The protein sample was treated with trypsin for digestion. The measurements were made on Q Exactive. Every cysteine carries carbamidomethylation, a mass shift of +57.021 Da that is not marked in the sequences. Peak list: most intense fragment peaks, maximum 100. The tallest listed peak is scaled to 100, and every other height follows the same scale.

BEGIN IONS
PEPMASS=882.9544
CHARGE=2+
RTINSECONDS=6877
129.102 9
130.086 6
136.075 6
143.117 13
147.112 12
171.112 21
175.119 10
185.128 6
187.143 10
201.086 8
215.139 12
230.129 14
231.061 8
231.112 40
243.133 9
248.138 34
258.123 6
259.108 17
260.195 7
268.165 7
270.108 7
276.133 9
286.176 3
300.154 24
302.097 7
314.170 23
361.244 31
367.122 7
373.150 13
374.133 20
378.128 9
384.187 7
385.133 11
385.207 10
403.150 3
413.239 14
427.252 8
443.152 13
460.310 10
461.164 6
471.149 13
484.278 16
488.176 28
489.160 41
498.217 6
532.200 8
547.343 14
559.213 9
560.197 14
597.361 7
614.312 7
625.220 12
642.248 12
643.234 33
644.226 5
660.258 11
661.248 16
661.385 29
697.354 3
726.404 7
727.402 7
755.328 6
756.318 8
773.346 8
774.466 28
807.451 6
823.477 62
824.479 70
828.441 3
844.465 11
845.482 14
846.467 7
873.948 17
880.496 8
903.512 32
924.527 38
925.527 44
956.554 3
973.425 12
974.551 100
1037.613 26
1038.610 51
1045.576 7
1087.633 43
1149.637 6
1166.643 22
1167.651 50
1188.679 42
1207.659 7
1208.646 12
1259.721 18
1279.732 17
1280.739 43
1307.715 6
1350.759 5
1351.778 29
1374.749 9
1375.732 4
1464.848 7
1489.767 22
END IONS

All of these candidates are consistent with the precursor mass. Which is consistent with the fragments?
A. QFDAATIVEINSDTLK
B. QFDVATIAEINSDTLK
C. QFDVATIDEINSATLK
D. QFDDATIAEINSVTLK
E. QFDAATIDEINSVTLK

D; QFDDATIAEINSVTLK. Matched ions (b and y): 6 for A, 6 for B, 6 for C, 15 for D and 11 for E.

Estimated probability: 0.99
Matched peaks:
147.112: y1 +K
260.195: y2 +L
361.244: y3 +T
460.310: y4 +V
547.343: y5 +S
661.385: y6 +N
774.466: y7 +I
903.512: y8 +E
974.551: y9 +A
1087.633: y10 +I
1188.679: y11 +T
1259.721: y12 +A
1374.749: y13 +D
1489.767: y14 +D
276.133: b2 +QF
129.102: y1-H2O
130.086: y1-NH3
258.123: b2-H2O
259.108: b2-NH3
373.150: b3-H2O
374.133: b3-NH3
488.176: b4-H2O
489.160: b4-NH3
559.213: b5-H2O
560.197: b5-NH3
660.258: b6-H2O
661.248: b6-NH3
773.346: b7-H2O
973.425: b9-H2O
248.138: a2
873.948: precursor-H2O++
268.165: internal ATI-H2O
286.176: internal ATI
302.097: internal DDA
314.170: internal IAE
378.128: internal FDD
427.252: internal IAEI